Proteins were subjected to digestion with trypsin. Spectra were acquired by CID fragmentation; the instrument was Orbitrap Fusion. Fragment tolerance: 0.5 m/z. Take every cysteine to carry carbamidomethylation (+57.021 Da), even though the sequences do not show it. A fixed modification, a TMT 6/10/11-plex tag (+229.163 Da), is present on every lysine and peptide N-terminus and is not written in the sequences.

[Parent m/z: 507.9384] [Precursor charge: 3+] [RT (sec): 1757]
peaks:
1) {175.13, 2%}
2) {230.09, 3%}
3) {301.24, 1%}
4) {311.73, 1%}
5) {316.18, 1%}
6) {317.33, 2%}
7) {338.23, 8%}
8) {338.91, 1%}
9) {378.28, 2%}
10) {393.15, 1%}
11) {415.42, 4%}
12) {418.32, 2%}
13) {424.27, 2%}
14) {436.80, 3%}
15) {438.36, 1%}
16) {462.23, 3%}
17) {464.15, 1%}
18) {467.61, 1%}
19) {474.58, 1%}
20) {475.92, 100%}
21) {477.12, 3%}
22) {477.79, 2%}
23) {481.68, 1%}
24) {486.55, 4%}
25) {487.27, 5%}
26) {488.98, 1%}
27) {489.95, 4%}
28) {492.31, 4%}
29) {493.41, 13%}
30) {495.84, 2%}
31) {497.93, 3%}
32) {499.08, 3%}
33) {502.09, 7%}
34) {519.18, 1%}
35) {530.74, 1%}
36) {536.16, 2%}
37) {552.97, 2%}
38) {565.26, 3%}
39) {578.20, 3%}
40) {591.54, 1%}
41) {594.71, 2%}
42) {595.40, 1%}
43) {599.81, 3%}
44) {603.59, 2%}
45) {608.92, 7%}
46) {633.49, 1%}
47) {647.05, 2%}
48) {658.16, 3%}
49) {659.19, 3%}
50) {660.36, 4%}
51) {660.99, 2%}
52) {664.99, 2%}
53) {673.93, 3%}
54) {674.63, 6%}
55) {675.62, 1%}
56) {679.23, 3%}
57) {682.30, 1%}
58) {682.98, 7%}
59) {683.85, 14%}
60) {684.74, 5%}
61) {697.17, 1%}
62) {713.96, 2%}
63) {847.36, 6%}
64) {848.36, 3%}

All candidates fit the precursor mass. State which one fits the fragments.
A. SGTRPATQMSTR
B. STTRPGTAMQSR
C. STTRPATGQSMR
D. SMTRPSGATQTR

C

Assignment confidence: 99%
Interpreted peaks:
175.13,y_1
424.27,y_8^2+
493.41,y_9-H2O^2+
552.97,y_10^2+
578.20,y_5
608.92,b_10^2+
679.23,y_6
847.36,y_8
848.36,y_8 isotope